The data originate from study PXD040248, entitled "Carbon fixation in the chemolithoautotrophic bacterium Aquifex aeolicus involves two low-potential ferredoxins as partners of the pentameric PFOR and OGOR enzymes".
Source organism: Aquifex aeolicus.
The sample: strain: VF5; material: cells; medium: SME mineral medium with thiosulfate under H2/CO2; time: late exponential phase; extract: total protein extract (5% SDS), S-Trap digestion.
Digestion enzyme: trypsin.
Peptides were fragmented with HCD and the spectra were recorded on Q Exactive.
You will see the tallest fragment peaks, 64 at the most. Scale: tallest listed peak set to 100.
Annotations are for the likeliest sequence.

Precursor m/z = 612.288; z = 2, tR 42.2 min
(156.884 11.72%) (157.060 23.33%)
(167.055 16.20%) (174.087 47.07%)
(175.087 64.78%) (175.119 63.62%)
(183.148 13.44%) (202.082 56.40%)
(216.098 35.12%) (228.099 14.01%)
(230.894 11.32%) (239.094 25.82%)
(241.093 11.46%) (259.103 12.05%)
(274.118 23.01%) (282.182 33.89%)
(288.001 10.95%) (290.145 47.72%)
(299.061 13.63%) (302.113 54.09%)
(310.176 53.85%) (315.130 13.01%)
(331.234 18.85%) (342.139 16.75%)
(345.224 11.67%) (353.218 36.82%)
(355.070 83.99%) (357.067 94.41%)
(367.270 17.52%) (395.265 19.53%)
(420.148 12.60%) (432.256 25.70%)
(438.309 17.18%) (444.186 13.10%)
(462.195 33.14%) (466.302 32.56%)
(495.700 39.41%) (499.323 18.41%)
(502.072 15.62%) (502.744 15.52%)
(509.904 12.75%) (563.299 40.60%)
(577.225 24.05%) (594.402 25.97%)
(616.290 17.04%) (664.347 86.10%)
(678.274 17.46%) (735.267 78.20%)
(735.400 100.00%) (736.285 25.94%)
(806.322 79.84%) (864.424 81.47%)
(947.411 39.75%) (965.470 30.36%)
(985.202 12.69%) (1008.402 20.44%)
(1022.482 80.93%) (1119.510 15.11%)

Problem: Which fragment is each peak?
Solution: 175.119 y1, 345.224 y3, 432.256 y4, 563.299 y5, 664.347 y6, 864.424 y8, 965.470 y9, 202.082 b2, 259.103 b3, 502.744 y10-H2O^2, 241.093 b3-H2O, 342.139 b4-H2O, 174.087 a2

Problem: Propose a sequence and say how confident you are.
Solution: NSGTEATMSAVR
How sure: very strong
Alternatives: none